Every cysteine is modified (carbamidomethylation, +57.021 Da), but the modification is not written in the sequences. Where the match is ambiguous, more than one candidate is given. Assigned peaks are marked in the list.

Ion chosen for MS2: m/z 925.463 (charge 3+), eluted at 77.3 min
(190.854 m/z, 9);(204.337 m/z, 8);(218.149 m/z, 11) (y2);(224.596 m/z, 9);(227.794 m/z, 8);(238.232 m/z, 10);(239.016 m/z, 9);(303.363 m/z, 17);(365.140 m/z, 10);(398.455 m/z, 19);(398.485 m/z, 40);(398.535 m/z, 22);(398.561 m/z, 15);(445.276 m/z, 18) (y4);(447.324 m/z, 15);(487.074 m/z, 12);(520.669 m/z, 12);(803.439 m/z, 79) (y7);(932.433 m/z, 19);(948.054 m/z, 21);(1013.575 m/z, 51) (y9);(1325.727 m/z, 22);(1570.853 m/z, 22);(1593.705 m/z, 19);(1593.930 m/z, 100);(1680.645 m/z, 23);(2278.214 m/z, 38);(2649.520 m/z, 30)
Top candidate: TESFNVGWTIATGPDGQPIPFNNLAK
Probability correct: 60%
Precursor neutral mass: 2773.367 Da

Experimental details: The analysed material came from Schistosoma mansoni. Digested with trypsin. Data were collected on Q Exactive HF.